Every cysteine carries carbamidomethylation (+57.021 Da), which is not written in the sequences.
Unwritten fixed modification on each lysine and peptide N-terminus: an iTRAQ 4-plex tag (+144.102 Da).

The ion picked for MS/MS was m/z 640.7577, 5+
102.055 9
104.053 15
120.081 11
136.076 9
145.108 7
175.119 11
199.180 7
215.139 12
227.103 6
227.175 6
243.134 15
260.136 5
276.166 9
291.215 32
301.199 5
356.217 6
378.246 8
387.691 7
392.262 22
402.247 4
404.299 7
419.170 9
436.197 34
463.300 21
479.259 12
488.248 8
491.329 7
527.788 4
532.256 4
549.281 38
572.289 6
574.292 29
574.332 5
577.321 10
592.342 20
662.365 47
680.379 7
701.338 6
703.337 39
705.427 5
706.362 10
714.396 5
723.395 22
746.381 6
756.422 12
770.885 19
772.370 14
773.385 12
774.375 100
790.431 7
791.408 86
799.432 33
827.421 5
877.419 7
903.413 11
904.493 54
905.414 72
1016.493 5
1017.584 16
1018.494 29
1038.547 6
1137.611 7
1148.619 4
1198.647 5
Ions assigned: 291.215 is y1 +K; 392.262 is y2 +T; 463.300 is y3 +A; 592.342 is y4 +E; 705.427 is y5 +I; 260.136 is b1 +D; 488.248 is b3 +ID; 479.259 is b7^2+; 527.788 is b8^2+ +P; 577.321 is b9^2+ +V; 706.362 is b11^2+ +EE; 770.885 is b12^2+ +E; 827.421 is b13^2+ +L; 680.379 is b15^3+ +LK; 723.395 is b16^3+ +E; 756.422 is b17^3+ +V; 1198.647 is b18^2+ +E; 799.432 is b18^3+; 574.332 is y4-H2O; 356.217 is internal-ELL; 102.055 is E immonium; 145.108 is tag ion
Best candidate: DIDVVRDPVEEELLKEVEVIEATK (confidence 0.99)
Calculated mass: 3198.7601 Da
Matched intensity: 26%
Backbone bonds with an ion: 17 of 23
Species: Mus musculus
Observed mass: 3198.752 Da
Stretches of unproven order: I2-D3, V4-D7, L14-K15

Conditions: Taxon: Mus musculus. Recorded for this sample: material: sperm; itraq mix: Cmtm4 knockout and wild type. The proteins underwent trypsin digestion. Instrument used: Q Exactive.